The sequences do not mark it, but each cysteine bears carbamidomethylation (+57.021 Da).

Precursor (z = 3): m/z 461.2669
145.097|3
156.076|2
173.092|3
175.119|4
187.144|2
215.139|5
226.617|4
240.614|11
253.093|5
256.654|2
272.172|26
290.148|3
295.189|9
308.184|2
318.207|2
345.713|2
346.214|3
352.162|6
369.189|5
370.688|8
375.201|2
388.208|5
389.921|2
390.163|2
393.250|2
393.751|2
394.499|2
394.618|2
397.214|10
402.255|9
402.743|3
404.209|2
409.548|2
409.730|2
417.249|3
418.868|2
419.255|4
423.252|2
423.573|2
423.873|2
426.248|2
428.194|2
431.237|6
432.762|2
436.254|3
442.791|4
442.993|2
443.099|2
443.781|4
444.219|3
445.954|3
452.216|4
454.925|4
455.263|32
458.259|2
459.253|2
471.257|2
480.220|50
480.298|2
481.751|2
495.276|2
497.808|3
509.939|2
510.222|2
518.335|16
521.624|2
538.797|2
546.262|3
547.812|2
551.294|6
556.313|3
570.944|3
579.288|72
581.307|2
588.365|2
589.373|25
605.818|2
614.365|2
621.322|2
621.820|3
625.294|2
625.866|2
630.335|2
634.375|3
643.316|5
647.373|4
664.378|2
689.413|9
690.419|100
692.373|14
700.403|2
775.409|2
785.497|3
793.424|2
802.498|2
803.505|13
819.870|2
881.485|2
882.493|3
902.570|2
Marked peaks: no assignments
Best hit: none found
Measured neutral mass: 1380.779 Da

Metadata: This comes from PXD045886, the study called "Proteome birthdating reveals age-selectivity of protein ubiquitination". The sample comes from Homo sapiens. Conditions of this sample: treatment: vehicle (DMSO). Protein cleavage by trypsin. Precursors were fragmented using HCD; instrument: Orbitrap Fusion Lumos.